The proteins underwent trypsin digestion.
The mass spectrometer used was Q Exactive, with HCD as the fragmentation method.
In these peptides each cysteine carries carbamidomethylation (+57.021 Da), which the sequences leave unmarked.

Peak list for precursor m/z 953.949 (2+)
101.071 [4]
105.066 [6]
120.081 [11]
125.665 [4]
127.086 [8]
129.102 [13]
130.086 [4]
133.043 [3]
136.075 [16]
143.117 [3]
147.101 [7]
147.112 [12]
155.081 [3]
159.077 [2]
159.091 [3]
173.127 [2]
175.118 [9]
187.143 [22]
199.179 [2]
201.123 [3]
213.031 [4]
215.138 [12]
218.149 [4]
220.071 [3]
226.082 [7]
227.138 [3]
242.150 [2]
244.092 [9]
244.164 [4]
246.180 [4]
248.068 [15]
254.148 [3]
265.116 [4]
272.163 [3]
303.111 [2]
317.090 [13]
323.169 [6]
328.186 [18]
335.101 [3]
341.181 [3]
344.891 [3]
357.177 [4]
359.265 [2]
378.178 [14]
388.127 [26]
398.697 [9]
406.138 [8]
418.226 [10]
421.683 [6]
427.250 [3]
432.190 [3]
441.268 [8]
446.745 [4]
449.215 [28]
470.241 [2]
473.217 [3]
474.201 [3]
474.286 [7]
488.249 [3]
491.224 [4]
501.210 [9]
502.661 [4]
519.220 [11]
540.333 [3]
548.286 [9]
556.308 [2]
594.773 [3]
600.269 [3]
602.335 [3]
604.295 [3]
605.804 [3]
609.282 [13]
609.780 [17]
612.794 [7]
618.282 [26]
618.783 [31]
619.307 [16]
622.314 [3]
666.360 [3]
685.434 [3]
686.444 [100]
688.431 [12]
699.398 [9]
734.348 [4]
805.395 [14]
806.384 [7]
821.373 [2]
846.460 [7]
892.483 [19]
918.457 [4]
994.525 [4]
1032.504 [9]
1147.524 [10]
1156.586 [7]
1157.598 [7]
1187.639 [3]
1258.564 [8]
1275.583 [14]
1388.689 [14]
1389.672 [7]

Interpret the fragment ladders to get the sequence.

Precursor m/z 953.949 at 2+ works out to 1905.883 Da neutral mass.

y series from the C-terminal end, starting value H2O + H+ (19.018):
y1 147.112: +128.094 = K
y2 218.149: +71.037 = A
y3 378.178: +160.029 = C(+57.02)
y4 449.215: +71.037 = A
y5 548.286: +99.071 = V
y ion 734.348: +186.062 = possibly W, or A + D, or E + G (order not shown)
y ion 805.395: +71.047 = A
y ion 1032.504: +227.109 = possibly L/I + N, or Q + V (order not shown)
y ion 1147.524: +115.020 = D
y ion 1275.583: +128.059 = Q
Remaining mass between the last y ion and MH+: 631.31 = a gap of unknown composition

Series: b; read from: N-terminus; start: a proton (1.007):
b2 248.068: +247.061 = possibly C(+57.02) + S (order not shown)
b3 335.101: +87.033 = S
b4 406.138: +71.037 = A
b5 519.220: +113.082 = L/I

Across the two ladders, b 519.220 to the complement of y 1275.583: 113.09 = L/I

Combined: (247.061 Da)SALLQD(227.109 Da)A(186.062 Da)VACAK. These steps give only the mass of each gap. Any L could be I.

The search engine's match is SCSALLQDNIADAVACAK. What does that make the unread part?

SC[Carbamidomethyl] weighs 247.063, for the gap of 247.061.
NI weighs 227.127, for the gap of 227.109.
DA weighs 186.064, for the gap of 186.062.
Peptide mass: 1905.892 Da (calculated).

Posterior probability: 99%
Peak identities: 101.07 Q immonium | 129.10 y1-H2O+ | 130.09 y1-NH3+ | 133.04 C(cam) immonium | 147.11 y1+ | 201.12 y2-NH3+ | 218.15 y2+ | 220.07 a2+ | 242.15 int. AVA | 248.07 b2+ | 303.11 int. ACA | 317.09 b3-H2O+ | 335.10 b3+ | 357.18 int. LQD | 378.18 y3+ | 388.13 b4-H2O+ | 406.14 b4+ | 432.19 y4-NH3+ | 449.22 y4+ | 491.22 a5+ | 501.21 b5-H2O+ | 519.22 b5+ | 548.29 y5+ | 734.35 y7+ | 805.40 y8+ | 918.46 y9+ | 1032.50 y10+ | 1147.52 y11+ | 1258.56 y12-NH3+ | 1275.58 y12+ | 1388.69 y13+